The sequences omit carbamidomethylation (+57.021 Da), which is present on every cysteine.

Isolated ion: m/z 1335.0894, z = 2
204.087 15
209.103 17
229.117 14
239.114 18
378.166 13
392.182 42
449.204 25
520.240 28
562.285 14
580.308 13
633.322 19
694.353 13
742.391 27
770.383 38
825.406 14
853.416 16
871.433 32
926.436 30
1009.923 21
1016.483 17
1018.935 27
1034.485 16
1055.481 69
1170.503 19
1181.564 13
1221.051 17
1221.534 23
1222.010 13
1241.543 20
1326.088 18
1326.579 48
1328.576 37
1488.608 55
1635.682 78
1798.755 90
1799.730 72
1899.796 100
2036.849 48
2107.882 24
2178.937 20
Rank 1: IDYVAAHTYFCSADETMNYLER
Match confidence: 99%
Other possibilities: none in contention
Mods: only the fixed ones
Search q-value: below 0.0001
From protein: Asl1-like glycosyl hydrolase catalytic domain-containing protein (DPMN_048443, A0A9D4DA12)
Species: Dreissena polymorpha
Precursor neutral mass: 2668.164 Da
Fragment matches:
209.103 int. AH
229.117 b2+
239.114 int. HT
378.166 int. DYV
392.182 b3+
449.204 int. DYVA
520.240 int. NYLE
562.285 b5+
580.308 y4+
633.322 b6+
694.353 y5+
742.391 a7+
770.383 b7+
825.406 y6+
853.416 b8-H2O+
871.433 b8+
926.436 y7+
1009.923 y16-H2O++
1016.483 b9-H2O+
1018.935 y16++
1034.485 b9+
1055.481 y8+
1170.503 y9+
1181.564 b10+
1221.051 y20++
1241.543 y10+
1326.088 precursor-H2O++
1326.579 precursor-NH3++
1328.576 y11+
1488.608 y12+
1635.682 y13+
1798.755 y14+
1899.796 y15+
2036.849 y16+
2107.882 y17+
2178.937 y18+

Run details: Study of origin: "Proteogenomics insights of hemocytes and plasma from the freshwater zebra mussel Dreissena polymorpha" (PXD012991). The origin of the sample is Dreissena polymorpha. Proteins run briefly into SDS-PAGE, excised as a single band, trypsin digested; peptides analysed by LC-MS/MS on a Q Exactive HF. enzyme=trypsin.